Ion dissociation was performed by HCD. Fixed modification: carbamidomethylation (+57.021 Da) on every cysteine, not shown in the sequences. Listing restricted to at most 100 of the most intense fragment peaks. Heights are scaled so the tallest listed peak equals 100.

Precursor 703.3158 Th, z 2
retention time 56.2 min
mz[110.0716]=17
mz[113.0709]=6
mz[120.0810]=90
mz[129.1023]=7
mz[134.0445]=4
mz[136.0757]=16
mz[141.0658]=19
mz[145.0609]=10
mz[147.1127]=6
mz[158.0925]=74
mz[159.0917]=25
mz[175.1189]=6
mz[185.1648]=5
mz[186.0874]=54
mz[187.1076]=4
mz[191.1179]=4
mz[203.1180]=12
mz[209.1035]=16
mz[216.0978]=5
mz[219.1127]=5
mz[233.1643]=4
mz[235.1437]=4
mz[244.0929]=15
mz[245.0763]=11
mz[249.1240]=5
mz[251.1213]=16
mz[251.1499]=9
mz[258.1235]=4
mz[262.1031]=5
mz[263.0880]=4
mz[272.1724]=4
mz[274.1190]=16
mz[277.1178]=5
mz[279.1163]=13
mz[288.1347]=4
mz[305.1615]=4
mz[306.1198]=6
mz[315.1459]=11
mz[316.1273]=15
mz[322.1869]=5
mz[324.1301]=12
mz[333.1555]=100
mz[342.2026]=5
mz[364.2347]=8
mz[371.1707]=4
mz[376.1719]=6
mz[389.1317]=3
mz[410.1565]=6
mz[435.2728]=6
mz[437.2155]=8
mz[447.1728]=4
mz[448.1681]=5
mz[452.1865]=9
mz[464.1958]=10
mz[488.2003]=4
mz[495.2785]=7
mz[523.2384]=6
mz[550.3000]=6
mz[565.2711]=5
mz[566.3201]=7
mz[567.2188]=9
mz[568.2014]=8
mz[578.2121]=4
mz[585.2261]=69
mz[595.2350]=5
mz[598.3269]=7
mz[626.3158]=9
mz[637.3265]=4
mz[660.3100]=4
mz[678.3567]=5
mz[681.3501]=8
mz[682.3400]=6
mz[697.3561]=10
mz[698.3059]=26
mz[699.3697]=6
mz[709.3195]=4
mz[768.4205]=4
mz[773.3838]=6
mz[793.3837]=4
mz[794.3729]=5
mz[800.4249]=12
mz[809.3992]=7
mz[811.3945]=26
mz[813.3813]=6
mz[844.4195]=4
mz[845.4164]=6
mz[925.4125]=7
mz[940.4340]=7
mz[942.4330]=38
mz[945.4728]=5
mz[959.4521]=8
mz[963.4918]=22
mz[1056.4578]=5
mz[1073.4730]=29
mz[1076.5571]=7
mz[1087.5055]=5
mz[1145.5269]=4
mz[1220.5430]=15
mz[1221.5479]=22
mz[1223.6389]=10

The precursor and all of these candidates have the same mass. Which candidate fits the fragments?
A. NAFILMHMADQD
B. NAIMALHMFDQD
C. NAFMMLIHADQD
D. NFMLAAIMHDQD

C; NAFMMLIHADQD. Ion matches (b and y): 7 for A, 4 for B, 13 for C and 2 for D.

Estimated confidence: very strong, 99%
Explained peaks: 134.0445 is y1 +D; 262.1031 is y2 +Q; 448.1681 is y4 +AD; 585.2261 is y5 +H; 698.3059 is y6 +I; 811.3945 is y7 +L; 942.4330 is y8 +M; 1073.4730 is y9 +M; 1220.5430 is y10 +F; 186.0874 is b2 +NA; 333.1555 is b3 +F; 464.1958 is b4 +M; 595.2350 is b5 +M; 244.0929 is y2-H2O; 245.0763 is y2-NH3; 567.2188 is y5-H2O; 568.2014 is y5-NH3; 793.3837 is y7-H2O; 794.3729 is y7-NH3; 925.4125 is y8-NH3; 1056.4578 is y9-NH3; 315.1459 is b3-H2O; 316.1273 is b3-NH3; 447.1728 is b4-NH3; 578.2121 is b5-NH3; 158.0925 is a2; 305.1615 is a3; 191.1179 is int. AF-CO; 209.1035 is int. HA; 219.1127 is int. AF; 251.1213 is int. FM-CO; 251.1499 is int. IH; 263.0880 is int. MM; 279.1163 is int. FM; 322.1869 is int. IHA; 324.1301 is int. HAD; 364.2347 is int. LIH; 376.1719 is int. MML; 410.1565 is int. FMM; 435.2728 is int. LIHA; 437.2155 is int. IHAD; 452.1865 is int. HADQ; 523.2384 is int. FMML; 110.0716 is imm. H; 120.0810 is imm. F; 1221.5479 is y10 isotope